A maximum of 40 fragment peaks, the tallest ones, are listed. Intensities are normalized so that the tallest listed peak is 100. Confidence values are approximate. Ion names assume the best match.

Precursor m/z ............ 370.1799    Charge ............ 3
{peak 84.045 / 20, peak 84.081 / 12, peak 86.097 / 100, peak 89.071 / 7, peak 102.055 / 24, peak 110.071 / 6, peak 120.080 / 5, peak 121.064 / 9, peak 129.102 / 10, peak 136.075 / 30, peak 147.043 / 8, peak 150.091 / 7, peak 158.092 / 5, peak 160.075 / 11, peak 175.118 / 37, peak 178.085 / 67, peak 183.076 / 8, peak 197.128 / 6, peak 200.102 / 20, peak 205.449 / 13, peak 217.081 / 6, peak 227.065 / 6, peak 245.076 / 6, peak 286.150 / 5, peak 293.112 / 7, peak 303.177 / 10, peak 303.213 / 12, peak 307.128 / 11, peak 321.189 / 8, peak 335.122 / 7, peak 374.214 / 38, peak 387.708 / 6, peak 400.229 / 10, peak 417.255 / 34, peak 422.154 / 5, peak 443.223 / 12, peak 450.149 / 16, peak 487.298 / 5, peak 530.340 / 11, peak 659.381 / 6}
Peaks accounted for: 175.118 (y1 +R), 303.213 (y2 +K), 417.255 (y3 +N), 530.340 (y4 +I), 659.381 (y5 +E), 387.708 (y6++ +D), 335.122 (b2 +[Acetyl]-YE), 450.149 (b3 +D), 158.092 (y1-NH3), 400.229 (y3-NH3), 321.189 (y5-H2O++), 443.223 (y7-H2O++), 178.085 (a1), 307.128 (a2), 422.154 (a3), 217.081 (internal ED-CO), 227.065 (internal ED-H2O), 245.076 (internal ED), 84.045 (E-H2O immonium), 84.081 (K-NH3 immonium), 86.097 (L/I immonium), 102.055 (E immonium), 136.075 (Y immonium)
Assignment: [Acetyl]-YEDEINKR 0.85; anything else 0.15
Mods: acetylation on the N-terminus; Precursor error: -1.6 ppm; Share of listed intensity explained: 72%; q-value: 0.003; Residues the ladder does not order: Y1-E2

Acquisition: Species: Mus musculus. Sample conditions: genotype: wild type; treatment: anti-MCCA antibody pull-down. Digestion: trypsin. Acquisition details: instrument Q Exactive, fragmentation HCD.